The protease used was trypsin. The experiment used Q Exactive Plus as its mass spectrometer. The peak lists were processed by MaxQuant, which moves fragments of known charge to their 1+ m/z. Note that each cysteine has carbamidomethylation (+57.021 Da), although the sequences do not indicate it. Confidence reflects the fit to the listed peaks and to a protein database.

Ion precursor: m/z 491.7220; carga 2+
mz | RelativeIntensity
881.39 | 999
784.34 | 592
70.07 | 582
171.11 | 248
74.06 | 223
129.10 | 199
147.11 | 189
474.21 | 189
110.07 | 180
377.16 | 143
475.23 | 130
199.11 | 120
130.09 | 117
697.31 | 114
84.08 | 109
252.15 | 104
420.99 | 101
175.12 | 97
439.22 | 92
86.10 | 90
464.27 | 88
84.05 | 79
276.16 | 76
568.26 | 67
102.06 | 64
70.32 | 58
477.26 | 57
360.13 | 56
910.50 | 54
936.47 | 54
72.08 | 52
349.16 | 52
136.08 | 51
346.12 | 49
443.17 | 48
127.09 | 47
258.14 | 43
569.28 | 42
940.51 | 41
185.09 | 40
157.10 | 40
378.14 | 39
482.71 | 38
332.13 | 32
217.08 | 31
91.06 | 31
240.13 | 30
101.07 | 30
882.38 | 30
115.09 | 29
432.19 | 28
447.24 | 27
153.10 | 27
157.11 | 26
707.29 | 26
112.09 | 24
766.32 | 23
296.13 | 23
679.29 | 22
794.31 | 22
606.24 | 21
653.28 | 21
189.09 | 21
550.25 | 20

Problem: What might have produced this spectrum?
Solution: TPSEEYEK
Confidence: 99%

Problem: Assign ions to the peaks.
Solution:
* 70.07 = immonium P
* 74.06 = a1+
* 84.05 = immonium E-H2O
* 84.08 = immonium K-NH3
* 102.06 = immonium E
* 129.10 = y1-H2O+
* 130.09 = y1-NH3+
* 136.08 = immonium Y
* 147.11 = y1+
* 157.10 = internal PS-CO
* 171.11 = a2+
* 185.09 = internal PS
* 189.09 = internal SE-CO
* 199.11 = b2+
* 217.08 = internal SE
* 258.14 = a3+
* 276.16 = y2+
* 432.19 = y7-H2O++
* 439.22 = y3+
* 482.71 = p-H2O++
* 550.25 = y4-H2O+
* 568.26 = y4+
* 679.29 = y5-H2O+
* 697.31 = y5+
* 707.29 = b6+
* 766.32 = y6-H2O+
* 784.34 = y6+
* 881.39 = y7+

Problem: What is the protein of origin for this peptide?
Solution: Glutamate--cysteine ligase (gshA, A0A4Q2E5F3), residues 265 to 272.

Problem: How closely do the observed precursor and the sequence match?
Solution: Theory gives m/z 491.7218; the error is then +0.3 ppm.